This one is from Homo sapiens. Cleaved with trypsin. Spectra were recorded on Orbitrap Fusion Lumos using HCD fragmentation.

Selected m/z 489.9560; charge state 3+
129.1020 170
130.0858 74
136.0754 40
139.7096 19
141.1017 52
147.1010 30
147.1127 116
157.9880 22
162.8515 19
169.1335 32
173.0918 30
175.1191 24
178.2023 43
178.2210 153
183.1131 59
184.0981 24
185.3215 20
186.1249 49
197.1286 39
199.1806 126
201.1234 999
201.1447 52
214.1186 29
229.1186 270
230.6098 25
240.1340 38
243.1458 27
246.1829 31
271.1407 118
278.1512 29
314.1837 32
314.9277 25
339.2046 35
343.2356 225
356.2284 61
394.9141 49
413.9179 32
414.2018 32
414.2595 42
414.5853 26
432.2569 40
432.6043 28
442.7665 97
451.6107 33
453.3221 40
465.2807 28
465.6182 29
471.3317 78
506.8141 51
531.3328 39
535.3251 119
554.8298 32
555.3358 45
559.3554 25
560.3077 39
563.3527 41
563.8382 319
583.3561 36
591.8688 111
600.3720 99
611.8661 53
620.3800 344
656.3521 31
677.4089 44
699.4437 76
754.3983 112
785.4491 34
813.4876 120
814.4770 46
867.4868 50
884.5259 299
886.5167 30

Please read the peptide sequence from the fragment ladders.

Neutral precursor mass: 1466.846 Da, from m/z 489.9560 at charge 3+.

Stepping through the y ions from the C-terminus, beginning from water plus a proton (19.018):
y1 147.1127: +128.0949 = K
y2 246.1829: +99.0702 = V
y3 343.2356: +97.0527 = P
y4 471.3317: +128.0961 = K
y5 600.3720: +129.0403 = E
y6 699.4437: +99.0717 = V
y7 813.4876: +114.0439 = N
y8 884.5259: +71.0383 = A
Beyond the last y ion, up to the whole peptide (MH+): 583.33 = a gap that this step does not resolve

Partial sequence: [583.33 Da]ANVEKPVK.

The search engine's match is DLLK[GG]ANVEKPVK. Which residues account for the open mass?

The gap of 583.33 is DLLK[GG], calculated 583.333.
The peptide's calculated mass is 1466.846 Da.

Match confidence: secure
Labelled peaks: 129.1020 is y1-H2O, 130.0858 is y1-NH3, 147.1127 is y1, 169.1335 is internal PV-CO, 186.1249 is internal NV-CO, 197.1286 is internal PV, 201.1234 is a2, 214.1186 is internal NV, 229.1186 is b2, 246.1829 is y2, 314.1837 is internal K[GG]A, 343.2356 is y3, 356.2284 is internal LK[GG], 413.9179 is y10+++, 414.2018 is internal ANVE, 442.7665 is y8++, 453.3221 is y4-H2O, 471.3317 is y4, 554.8298 is y9-H2O++, 563.8382 is y9++, 600.3720 is y5, 611.8661 is y10-NH3++, 620.3800 is y10++, 699.4437 is y6, 813.4876 is y7, 884.5259 is y8